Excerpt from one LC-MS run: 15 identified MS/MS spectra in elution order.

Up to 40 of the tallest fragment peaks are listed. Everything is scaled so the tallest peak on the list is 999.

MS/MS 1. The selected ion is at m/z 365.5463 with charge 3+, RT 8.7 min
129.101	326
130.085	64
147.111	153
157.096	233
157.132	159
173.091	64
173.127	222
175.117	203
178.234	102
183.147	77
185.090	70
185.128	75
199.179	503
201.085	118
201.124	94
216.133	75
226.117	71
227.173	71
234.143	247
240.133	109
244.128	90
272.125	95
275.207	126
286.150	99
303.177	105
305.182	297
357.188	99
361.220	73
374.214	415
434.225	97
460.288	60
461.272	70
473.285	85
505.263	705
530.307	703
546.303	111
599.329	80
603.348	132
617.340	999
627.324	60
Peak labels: 129.10 is y1-H2O; 130.09 is y1-NH3; 147.11 is y1; 157.10 is a2; 185.09 is b2; 275.21 is y2; 461.27 is y4; 603.35 is y6
Proposed peptide: SPPPIAAADKK
Confidence: 90%
PTMs: none; Chemical formula: C49H83N13O15; Calculated mass: 1093.6132 Da; Mass error: +3.6 ppm; Measured neutral mass: 1093.617 Da

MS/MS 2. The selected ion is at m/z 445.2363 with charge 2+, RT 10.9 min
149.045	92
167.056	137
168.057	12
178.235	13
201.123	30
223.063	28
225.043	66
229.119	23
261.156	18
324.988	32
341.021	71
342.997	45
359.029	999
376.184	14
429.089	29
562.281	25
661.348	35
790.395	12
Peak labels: 201.12 is a2; 229.12 is b2; 261.16 is y3; 376.18 is y4; 562.28 is y6; 661.35 is y7; 790.40 is y8
Proposed peptide: VEVSVDGGK
Confidence: 90%
PTMs: none; Chemical formula: C37H64N10O15; Calculated mass: 888.4553 Da; Mass error: +3.1 ppm; Measured neutral mass: 888.458 Da

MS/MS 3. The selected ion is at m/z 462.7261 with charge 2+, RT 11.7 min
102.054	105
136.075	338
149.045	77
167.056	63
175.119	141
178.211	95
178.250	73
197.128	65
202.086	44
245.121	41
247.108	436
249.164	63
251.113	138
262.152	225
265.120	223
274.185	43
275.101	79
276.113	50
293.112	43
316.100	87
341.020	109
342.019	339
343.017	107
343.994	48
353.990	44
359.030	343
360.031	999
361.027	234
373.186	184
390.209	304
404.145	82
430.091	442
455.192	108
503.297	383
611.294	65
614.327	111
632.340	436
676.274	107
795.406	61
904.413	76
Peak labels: 102.05 is a1; 136.08 is immonium Y; 175.12 is y1; 245.12 is y2-NH3; 262.15 is y2; 265.12 is a2; 275.10 is b2-H2O; 293.11 is b2; 373.19 is y3-NH3; 390.21 is y3; 404.15 is b3-H2O; 503.30 is y4; 614.33 is y5-H2O; 632.34 is y5; 795.41 is y6
Proposed peptide: EYELQSR
Confidence: 99%
PTMs: none; Chemical formula: C39H61N11O15; Calculated mass: 923.4349 Da; Mass error: +3.0 ppm; Measured neutral mass: 923.438 Da

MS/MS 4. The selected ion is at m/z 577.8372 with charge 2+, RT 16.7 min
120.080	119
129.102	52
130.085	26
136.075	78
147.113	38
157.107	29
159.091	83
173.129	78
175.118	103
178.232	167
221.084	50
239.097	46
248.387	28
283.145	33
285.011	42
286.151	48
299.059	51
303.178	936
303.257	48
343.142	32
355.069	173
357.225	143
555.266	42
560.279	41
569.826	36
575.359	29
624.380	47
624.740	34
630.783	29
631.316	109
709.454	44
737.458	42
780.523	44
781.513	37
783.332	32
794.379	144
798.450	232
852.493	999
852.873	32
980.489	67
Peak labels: 157.11 is y1-H2O; 173.13 is a2; 175.12 is y1; 286.15 is y2-NH3; 303.18 is y2; 357.23 is b3; 624.38 is b6; 737.46 is b7; 798.45 is y7; 852.49 is b8
Proposed peptide: SLRPGIIDQR
Confidence: 98%
PTMs: none; Chemical formula: C49H87N17O15; Calculated mass: 1153.6568 Da; Mass error: +2.7 ppm; Measured neutral mass: 1153.660 Da

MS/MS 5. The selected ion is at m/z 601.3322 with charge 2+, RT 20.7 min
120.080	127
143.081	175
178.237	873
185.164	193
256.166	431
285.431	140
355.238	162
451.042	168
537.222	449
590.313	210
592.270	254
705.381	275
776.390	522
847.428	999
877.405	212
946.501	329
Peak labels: 143.08 is b2; 256.17 is b3; 355.24 is b4; 776.39 is y8; 847.43 is y9; 946.50 is y10
Proposed peptide: AALVAADAASVSR
Confidence: 90%
PTMs: none; Chemical formula: C50H88N16O18; Calculated mass: 1200.6463 Da; Mass error: +3.0 ppm; Measured neutral mass: 1200.650 Da

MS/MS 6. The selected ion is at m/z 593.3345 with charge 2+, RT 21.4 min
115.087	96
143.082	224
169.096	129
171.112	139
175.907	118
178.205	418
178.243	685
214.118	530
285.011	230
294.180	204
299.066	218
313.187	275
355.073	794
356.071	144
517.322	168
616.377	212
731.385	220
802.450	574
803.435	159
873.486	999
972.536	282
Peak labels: 115.09 is a2; 143.08 is b2; 171.11 is internal AV; 214.12 is b3; 313.19 is b4; 616.38 is y5; 802.45 is y7; 873.49 is y8; 972.54 is y9
Proposed peptide: AAAVAADIAERK
Confidence: 90%
PTMs: none; Chemical formula: C50H88N16O17; Calculated mass: 1184.6513 Da; Mass error: +2.6 ppm; Measured neutral mass: 1184.654 Da

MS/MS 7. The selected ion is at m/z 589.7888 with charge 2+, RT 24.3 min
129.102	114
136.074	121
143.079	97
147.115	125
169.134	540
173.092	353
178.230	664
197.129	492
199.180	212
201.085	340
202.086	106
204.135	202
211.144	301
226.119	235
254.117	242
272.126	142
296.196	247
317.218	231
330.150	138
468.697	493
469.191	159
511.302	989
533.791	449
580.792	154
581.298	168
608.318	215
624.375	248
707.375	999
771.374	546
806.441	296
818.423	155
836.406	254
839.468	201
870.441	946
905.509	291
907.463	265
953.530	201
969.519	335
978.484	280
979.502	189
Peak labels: 129.10 is y1-H2O; 147.12 is y1; 173.09 is a2; 201.09 is b2; 204.14 is y2; 254.12 is b3-H2O; 272.13 is b3; 317.22 is y3; 580.79 is parent-H2O²⁺; 581.30 is parent-H2O²⁺ M+1; 707.38 is y7; 836.41 is y8; 907.46 is y9; 978.48 is y10
Proposed peptide: EAAAEGGFELGK
Confidence: 99%
PTMs: none; Chemical formula: C51H79N13O19; Calculated mass: 1177.5615 Da; Mass error: +1.3 ppm; Measured neutral mass: 1177.563 Da

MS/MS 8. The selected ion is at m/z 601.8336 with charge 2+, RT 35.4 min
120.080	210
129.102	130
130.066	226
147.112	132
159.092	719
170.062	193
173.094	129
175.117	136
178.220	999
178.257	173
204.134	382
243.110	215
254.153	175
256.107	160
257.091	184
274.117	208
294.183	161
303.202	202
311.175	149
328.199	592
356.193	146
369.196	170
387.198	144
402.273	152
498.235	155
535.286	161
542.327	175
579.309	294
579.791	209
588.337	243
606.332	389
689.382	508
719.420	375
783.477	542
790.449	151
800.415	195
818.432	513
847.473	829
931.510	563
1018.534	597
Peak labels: 129.10 is y1-H2O; 147.11 is y1; 243.11 is b4; 328.20 is a5; 356.19 is b5; 535.29 is y5; 542.33 is y6-CH4SO; 606.33 is y6; 719.42 is y7; 783.48 is y9-CH4SO; 790.45 is y8; 847.47 is y9
Proposed peptide: GAGGLGALAAGM(+15.99)LK
Confidence: 99%
PTMs: oxidation on M12; Chemical formula: C51H91N15O16S; Calculated mass: 1201.6489 Da; Mass error: +3.1 ppm; Measured neutral mass: 1201.653 Da

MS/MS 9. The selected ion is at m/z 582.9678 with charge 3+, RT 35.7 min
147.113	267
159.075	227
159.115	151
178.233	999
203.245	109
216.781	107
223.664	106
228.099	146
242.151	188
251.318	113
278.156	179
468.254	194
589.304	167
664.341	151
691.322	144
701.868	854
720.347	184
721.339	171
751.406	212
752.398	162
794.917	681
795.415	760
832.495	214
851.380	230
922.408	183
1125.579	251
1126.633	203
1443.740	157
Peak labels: 147.11 is y1; 159.08 is b2; 228.10 is b3-H2O; 278.16 is y2; 701.87 is y12²⁺; 721.34 is y6; 751.41 is y13²⁺; 794.92 is y14²⁺; 795.42 is y14²⁺ M+1
Proposed peptide: SASVTDRPVIEAGWMK
Confidence: 90%
PTMs: none; Chemical formula: C76H123N21O24S; Calculated mass: 1745.8771 Da; Mass error: +2.6 ppm; Measured neutral mass: 1745.882 Da

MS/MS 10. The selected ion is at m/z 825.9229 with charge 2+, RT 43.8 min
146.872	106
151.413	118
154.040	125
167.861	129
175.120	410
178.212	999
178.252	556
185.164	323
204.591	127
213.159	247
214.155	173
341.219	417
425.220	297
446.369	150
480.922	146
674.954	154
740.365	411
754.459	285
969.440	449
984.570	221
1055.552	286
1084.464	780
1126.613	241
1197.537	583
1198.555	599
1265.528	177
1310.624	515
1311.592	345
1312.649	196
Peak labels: 175.12 is y1; 185.16 is a2; 213.16 is b2; 341.22 is b3; 425.22 is y3; 740.37 is y6; 969.44 is y8; 1084.46 is y9; 1197.54 is y10; 1310.62 is y11
Proposed peptide: LVQLLDNDSLDYSR
Confidence: 99%
PTMs: none; Chemical formula: C71H115N19O26; Calculated mass: 1649.8261 Da; Mass error: +3.1 ppm; Measured neutral mass: 1649.831 Da

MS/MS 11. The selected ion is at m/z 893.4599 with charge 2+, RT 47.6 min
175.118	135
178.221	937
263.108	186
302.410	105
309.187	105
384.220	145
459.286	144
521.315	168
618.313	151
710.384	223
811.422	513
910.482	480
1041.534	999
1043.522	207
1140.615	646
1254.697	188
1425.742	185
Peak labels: 175.12 is y1; 263.11 is b2; 710.38 is y7; 811.42 is y8; 910.48 is y9; 1041.53 is y10; 1140.62 is y11
Proposed peptide: FDVGNLVMVTGGHNIGR
Confidence: 90%
PTMs: none; Chemical formula: C77H124N24O23S; Calculated mass: 1784.8992 Da; Mass error: +3.4 ppm; Measured neutral mass: 1784.905 Da

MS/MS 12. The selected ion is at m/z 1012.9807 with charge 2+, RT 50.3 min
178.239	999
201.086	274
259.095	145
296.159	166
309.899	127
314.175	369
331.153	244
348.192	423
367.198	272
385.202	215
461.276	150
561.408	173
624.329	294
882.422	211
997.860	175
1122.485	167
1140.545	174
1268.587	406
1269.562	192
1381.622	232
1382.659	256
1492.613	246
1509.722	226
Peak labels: 201.09 is b2; 259.10 is internal EE; 296.16 is b3-H2O; 314.18 is b3; 348.19 is y3; 367.20 is b4-H2O; 385.20 is b4; 461.28 is y4; 624.33 is y5; 882.42 is y7; 1122.49 is y9-NH3; 1268.59 is y10; 1381.62 is y11; 1509.72 is y12
Proposed peptide: EALAMQIEQEEEYISNK
Confidence: 99%
PTMs: none; Chemical formula: C86H137N21O33S; Calculated mass: 2023.9408 Da; Mass error: +3.0 ppm; Measured neutral mass: 2023.947 Da

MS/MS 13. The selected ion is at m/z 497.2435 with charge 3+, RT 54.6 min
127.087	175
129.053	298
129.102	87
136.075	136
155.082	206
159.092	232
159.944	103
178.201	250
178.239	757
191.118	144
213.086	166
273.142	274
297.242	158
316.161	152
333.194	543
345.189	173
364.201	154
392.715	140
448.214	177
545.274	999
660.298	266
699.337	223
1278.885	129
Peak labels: 127.09 is a2; 129.10 is y1-H2O; 155.08 is b2; 159.09 is immonium W; 213.09 is internal DP; 273.14 is y4²⁺; 316.16 is y2-NH3; 333.19 is y2; 448.21 is y3; 545.27 is y4; 660.30 is y5; 699.34 is b7-H2O
Proposed peptide: GPAFWGTLDPDWK
Confidence: 90%
PTMs: none; Chemical formula: C72H96N16O19; Calculated mass: 1488.7038 Da; Mass error: +3.3 ppm; Measured neutral mass: 1488.709 Da

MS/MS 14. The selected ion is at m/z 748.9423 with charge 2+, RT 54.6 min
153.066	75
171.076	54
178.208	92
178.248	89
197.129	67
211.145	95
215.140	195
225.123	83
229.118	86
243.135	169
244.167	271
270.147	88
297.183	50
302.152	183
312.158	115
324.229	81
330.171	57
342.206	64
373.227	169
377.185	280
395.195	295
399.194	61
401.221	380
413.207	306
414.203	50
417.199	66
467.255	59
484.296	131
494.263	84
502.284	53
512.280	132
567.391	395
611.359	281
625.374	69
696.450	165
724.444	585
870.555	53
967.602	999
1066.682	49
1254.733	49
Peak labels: 197.13 is internal VP; 211.15 is internal PL; 215.14 is a2; 225.12 is b2-H2O; 243.14 is b2; 244.17 is y2; 302.15 is internal PGF; 312.16 is b3-H2O; 324.23 is internal PLI; 330.17 is b3; 401.22 is internal VPGF; 413.21 is b4-H2O; 484.30 is y9²⁺; 512.28 is b5-H2O; 567.39 is y5; 611.36 is internal PGFVPL; 870.56 is y8; 967.60 is y9; 1066.68 is y10; 1254.73 is y12
Proposed peptide: ELSTVPGFVPLIPK
Confidence: 99%
PTMs: none; Chemical formula: C72H117N15O19; Calculated mass: 1495.8650 Da; Mass error: +3.4 ppm; Measured neutral mass: 1495.870 Da

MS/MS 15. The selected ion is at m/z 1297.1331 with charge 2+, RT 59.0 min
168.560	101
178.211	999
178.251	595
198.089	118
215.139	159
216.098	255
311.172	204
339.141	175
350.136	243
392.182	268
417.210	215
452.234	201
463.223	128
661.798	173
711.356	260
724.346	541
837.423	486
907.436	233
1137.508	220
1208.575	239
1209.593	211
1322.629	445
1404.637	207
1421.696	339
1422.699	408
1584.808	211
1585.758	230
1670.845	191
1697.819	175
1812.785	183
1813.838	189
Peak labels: 198.09 is internal NT-H2O; 215.14 is internal TL; 216.10 is internal NT; 339.14 is b4; 350.14 is internal DYA; 392.18 is internal YLD; 452.23 is b5; 463.22 is internal LDYA; 661.80 is b14²⁺; 711.36 is b15²⁺; 724.35 is b8; 837.42 is b9; 1137.51 is b12; 1208.58 is b13; 1322.63 is b14; 1404.64 is b15-NH3; 1421.70 is b15; 1422.70 is b15 M+1; 1585.76 is y14; 1697.82 is b17
Proposed peptide: GSHGLSGQIGNEANVYLDYAINTLS
Confidence: 90%
PTMs: none; Chemical formula: C112H173N31O40; Calculated mass: 2592.2456 Da; Mass error: +2.3 ppm; Measured neutral mass: 2592.252 Da

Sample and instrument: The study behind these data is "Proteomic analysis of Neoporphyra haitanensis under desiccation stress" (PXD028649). In terms of species, the sample is from Pyropia haitanensis. The study asks how the intertidal red alga Neoporphyra haitanensis responds at the protein level to desiccation and rehydration cycling. Thalli were air-dried to set relative water contents and then rehydrated. These runs compare fully hydrated thalli with thalli dried to 5% relative water content, using label-free proteomics. Recorded for this sample: material: thalli; treatment: hydrated (control). Protein digestion was performed with trypsin. Instrument = Orbitrap Fusion Lumos; fragmentation = HCD.